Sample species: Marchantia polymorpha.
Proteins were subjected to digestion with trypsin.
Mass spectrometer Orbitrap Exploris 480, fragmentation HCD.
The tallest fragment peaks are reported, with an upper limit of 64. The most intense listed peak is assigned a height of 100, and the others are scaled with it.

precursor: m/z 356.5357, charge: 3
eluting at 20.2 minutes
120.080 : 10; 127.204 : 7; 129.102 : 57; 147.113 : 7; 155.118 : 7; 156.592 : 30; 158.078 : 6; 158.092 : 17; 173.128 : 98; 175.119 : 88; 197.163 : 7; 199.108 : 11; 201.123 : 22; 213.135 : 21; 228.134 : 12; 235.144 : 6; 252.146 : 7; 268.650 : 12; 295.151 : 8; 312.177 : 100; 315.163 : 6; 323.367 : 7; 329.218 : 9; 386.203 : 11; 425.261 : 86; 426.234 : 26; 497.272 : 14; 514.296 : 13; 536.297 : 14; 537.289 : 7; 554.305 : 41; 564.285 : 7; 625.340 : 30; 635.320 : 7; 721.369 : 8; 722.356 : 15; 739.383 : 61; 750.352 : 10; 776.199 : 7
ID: KSLNAEIHR, 99%
Mods: none
Intensity explained: 83%
Observed mass: 1066.585 Da
Specificity: one end was not made by the enzyme
Peak assignments:
175.119 y(1)
312.177 y(2)
156.592 y(2)++
425.261 y(3)
213.135 y(3)++
554.305 y(4)
625.340 y(5)
739.383 y(6)
329.218 b(3)
514.296 b(5)
158.092 y(1)-NH3
295.151 y(2)-NH3
536.297 y(4)-H2O
268.650 y(4)-H2O++
721.369 y(6)-H2O
722.356 y(6)-NH3
199.108 b(2)-NH3
426.234 b(4)-NH3
497.272 b(5)-NH3
173.128 int SL-CO
201.123 int SL
228.134 int LN
315.163 int SLN
386.203 int SLNA